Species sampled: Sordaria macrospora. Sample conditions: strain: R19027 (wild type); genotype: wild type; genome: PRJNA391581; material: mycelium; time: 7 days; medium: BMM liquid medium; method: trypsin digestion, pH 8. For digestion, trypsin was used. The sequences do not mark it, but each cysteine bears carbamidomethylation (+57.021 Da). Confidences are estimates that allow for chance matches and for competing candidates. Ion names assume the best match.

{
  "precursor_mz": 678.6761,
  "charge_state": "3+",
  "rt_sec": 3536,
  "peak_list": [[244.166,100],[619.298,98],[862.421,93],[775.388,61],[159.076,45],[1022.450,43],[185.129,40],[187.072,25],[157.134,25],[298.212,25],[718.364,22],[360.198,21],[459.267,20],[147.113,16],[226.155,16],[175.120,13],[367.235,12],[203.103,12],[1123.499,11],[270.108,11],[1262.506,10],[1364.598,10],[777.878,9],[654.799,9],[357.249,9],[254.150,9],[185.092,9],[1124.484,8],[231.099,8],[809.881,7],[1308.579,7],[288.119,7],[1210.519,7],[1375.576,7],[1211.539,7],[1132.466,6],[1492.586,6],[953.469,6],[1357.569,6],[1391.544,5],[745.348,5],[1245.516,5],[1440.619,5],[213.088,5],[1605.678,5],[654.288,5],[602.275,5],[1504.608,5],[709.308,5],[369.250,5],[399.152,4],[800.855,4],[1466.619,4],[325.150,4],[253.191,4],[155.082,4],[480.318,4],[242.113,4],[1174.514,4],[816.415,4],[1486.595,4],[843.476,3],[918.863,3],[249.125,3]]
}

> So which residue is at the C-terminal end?
It is arginine (R).

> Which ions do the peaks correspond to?
619.298  y5
862.421  y8
775.388  y7
159.076  int. AS
1022.450  y9
185.129  b2
157.134  a2
298.212  b3
718.364  y6
360.198  y3
459.267  y4
175.120  y1
1123.499  y10
1364.598  y13
185.092  int. PS
1210.519  y11
654.288  y12^2
602.275  y5-17
369.250  b4
155.082  int. GP
242.113  int. GPS

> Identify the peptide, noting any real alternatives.
ALLASLTGPSTCSGVCVNAR
Match probability: 0.99
Alternative assignments: none found

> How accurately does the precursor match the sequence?
From the calculated m/z, 678.6751, an error of +1.5 ppm follows.